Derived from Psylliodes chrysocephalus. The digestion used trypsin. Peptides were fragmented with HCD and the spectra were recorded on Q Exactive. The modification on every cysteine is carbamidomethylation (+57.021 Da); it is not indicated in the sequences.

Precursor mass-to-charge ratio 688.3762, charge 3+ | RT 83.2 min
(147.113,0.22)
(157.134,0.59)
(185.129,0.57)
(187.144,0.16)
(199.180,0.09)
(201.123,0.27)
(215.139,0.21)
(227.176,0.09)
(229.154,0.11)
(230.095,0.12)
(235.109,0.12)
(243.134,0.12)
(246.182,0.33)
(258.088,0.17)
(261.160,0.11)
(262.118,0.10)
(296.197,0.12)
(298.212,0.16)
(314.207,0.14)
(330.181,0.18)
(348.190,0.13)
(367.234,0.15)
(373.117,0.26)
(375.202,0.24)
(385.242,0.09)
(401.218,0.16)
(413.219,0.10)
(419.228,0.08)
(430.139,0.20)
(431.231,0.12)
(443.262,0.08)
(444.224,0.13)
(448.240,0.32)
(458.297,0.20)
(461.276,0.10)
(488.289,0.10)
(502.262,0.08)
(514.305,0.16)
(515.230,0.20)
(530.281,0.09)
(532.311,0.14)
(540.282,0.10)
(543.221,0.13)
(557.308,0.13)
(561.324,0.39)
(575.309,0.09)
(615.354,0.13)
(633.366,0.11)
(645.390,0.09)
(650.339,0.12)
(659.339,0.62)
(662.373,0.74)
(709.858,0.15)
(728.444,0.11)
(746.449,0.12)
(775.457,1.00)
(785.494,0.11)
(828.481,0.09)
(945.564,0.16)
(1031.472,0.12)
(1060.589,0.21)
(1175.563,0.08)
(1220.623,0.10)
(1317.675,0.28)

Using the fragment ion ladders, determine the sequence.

The precursor at m/z 688.3762, charge 3+, has a neutral mass of 2062.107 Da.

y ladder from the C-terminus, baseline water + proton = 19.018:
y1 147.113: +128.095 = K
y2 246.182: +99.069 = V
y4 448.240: +202.058 = a gap (could be A + M, or D + S, in either order)
y5 561.324: +113.084 = L/I
y6 662.373: +101.049 = T
y7 775.457: +113.084 = L/I
y9 945.564: +170.107 = a gap (could be A + V, or G + L/I, in either order)
y10 1060.589: +115.025 = D
y11 1220.623: +160.034 = C(+57.02)
y12 1317.675: +97.052 = P
What is left from the last y ion to MH+: 745.44 = a gap that this step does not resolve

b series (read from the N-terminus; start 1.007, a proton):
b2 185.129: +184.122 = a gap (could be A + L/I, in either order)
b3 298.212: +113.083 = L/I
b4 385.242: +87.030 = S
b5 532.311: +147.069 = F
b6 645.390: +113.079 = L/I
b7 746.449: +101.059 = T
b 1175.563: +429.114 = a gap that this step does not resolve

Between the cleavages of b 1175.563 and y 945.564, by the precursor mass: 57.01 = G
Between the cleavages of b 1175.563 and y 775.457, by the precursor mass: 113.10 = L/I

Reading, N- to C-terminus: <184.122>LSFLTPCDGLLTL<202.058>VK (unresolved stretches are given as masses). L is written for L/I.

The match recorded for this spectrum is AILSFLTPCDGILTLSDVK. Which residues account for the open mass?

Gap 184.122 -> AI (184.121)
Gap 202.058 -> SD (202.059)
The peptide's calculated mass is 2062.102 Da.

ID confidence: 0.99
Matched peaks: y1 = 147.113, y2 = 246.182, y4 = 448.240, y5 = 561.324, y6 = 662.373, y7 = 775.457, y9 = 945.564, y10 = 1060.589, y11 = 1220.623, y12 = 1317.675, y12(2+) = 659.339, y13(2+) = 709.858, b2 = 185.129, b3 = 298.212, b4 = 385.242, b5 = 532.311, b6 = 645.390, b7 = 746.449, b11 = 1175.563, y2-17 = 229.154, y12-18(2+) = 650.339, b4-18 = 367.234, b5-18 = 514.305, b7-18 = 728.444, a2 = 157.134, int LT-28 = 187.144, int IL-28 = 199.180, int LS = 201.123, int LT = 215.139, int IL = 227.176, int PC-28 = 230.095, int SF = 235.109, int PC = 258.088, int FL = 261.160, int ILS-18 = 296.197, int ILS = 314.207, int LSF-18 = 330.181, int LSF = 348.190, int PCD = 373.117, int PCDG = 430.139, int ILSF = 461.276, int PCDGI = 543.221